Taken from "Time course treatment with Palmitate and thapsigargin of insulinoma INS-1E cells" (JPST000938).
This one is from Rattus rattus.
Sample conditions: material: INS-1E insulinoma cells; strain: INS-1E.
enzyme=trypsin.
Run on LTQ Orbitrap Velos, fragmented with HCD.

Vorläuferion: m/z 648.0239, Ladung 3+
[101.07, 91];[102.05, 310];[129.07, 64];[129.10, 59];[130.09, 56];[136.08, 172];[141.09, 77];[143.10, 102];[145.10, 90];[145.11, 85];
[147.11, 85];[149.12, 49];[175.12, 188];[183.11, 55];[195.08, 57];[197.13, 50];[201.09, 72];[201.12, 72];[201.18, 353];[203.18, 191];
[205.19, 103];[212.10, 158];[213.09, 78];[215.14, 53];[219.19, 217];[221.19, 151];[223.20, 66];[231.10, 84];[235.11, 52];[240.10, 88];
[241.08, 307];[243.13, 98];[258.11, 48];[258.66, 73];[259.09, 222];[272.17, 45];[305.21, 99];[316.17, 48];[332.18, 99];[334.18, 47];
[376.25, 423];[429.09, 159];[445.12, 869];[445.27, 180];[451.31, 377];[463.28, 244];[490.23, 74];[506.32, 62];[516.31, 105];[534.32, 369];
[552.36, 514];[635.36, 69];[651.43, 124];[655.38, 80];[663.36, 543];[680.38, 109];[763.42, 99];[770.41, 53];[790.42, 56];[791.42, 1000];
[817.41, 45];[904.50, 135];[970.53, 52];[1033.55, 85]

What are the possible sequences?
{"[iTRAQ8plex]-ASAEQIEEEVTK[iTRAQ8plex]": "99%"}

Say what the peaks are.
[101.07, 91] [imm(Q)];[102.05, 310] [imm(E)];[129.07, 64] [?];[129.10, 59] [?];[130.09, 56] [?];[136.08, 172] [?];[141.09, 77] [?];[143.10, 102] [?];[145.10, 90] [?];[145.11, 85] [?];
[147.11, 85] [?];[149.12, 49] [?];[175.12, 188] [?];[183.11, 55] [VT-H2O internal];[195.08, 57] [?];[197.13, 50] [?];[201.09, 72] [AE internal];[201.12, 72] [VT internal];[201.18, 353] [?];[203.18, 191] [?];
[205.19, 103] [?];[212.10, 158] [?];[213.09, 78] [?];[215.14, 53] [IE-CO internal];[219.19, 217] [?];[221.19, 151] [?];[223.20, 66] [?];[231.10, 84] [EE-CO internal];[235.11, 52] [?];[240.10, 88] [EQ-H2O internal];
[241.08, 307] [EE-H2O internal];[243.13, 98] [IE internal];[258.11, 48] [EQ internal];[258.66, 73] [?];[259.09, 222] [EE internal];[272.17, 45] [?];[305.21, 99] [intact tag];[316.17, 48] [?];[332.18, 99] [?];[334.18, 47] [?];
[376.25, 423] [b1];[429.09, 159] [?];[445.12, 869] [?];[445.27, 180] [b2-H2O];[451.31, 377] [y1];[463.28, 244] [b2];[490.23, 74] [?];[506.32, 62] [a3];[516.31, 105] [b3-H2O];[534.32, 369] [b3];
[552.36, 514] [y2];[635.36, 69] [a4];[651.43, 124] [y3];[655.38, 80] [?];[663.36, 543] [b4];[680.38, 109] [?];[763.42, 99] [a5];[770.41, 53] [?];[790.42, 56] [?];[791.42, 1000] [b5];
[817.41, 45] [?];[904.50, 135] [b6];[970.53, 52] [?];[1033.55, 85] [b7]

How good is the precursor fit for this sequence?
Using the theoretical m/z of 648.0245, one obtains an error of -0.9 ppm.

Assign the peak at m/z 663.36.
m/z 663.36 corresponds to b4, i.e. the first 4 residues (ASAE), charge 1+.

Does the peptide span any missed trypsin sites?
Zero missed sites.